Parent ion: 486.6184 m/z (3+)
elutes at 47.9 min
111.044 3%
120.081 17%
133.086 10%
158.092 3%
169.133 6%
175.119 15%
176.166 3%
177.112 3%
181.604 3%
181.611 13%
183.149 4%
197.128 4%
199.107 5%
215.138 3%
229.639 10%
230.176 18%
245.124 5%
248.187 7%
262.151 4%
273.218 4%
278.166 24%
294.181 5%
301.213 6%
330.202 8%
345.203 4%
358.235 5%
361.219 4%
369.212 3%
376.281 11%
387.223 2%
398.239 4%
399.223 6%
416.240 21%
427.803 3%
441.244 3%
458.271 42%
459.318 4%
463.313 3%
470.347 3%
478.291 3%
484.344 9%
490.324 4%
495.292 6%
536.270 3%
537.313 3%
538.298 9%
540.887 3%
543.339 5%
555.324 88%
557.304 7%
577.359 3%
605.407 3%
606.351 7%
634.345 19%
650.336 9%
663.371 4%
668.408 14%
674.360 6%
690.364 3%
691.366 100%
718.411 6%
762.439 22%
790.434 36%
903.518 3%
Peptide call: (tmt)-ADAFGVLPPVSR (prob. 0.99)
PTMs: a TMT 6/10/11-plex tag on the N-terminus | Cleavages seen: 8 of 11 | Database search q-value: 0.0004 | Source protein: Phosphoenolpyruvate carboxykinase (ATP) (pckA, Q8X733) | Location: 362-373 | Order not fixed by the main ion series: A1-F4
Interpreted peaks: b5 at 691.366 | y5 at 555.324 | y4 at 458.271 | b6 at 790.434 | y5^2 at 278.166 | b4 at 634.345 | imm F at 120.081 | y1 at 175.119 | y6 at 668.408 | y4^2 at 229.639 | y5-NH3 at 538.298 | internal PV-CO at 169.133 | internal PPV at 294.181 | y2-NH3 at 245.124 | internal PV at 197.128 | y3 at 361.219 | y2 at 262.151 | y4-NH3 at 441.244 | y5-H2O at 537.313 | y1-NH3 at 158.092 | b7 at 903.518

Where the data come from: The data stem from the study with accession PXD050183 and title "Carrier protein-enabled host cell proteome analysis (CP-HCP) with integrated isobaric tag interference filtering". The sample was sourced from Escherichia coli. Recorded for this sample: strain: DH5-alpha; material: cell lysate digest; medium: LB broth. Peptides were generated by digestion with trypsin. Mass spectrometer: Orbitrap Fusion. Fragmentation method: HCD.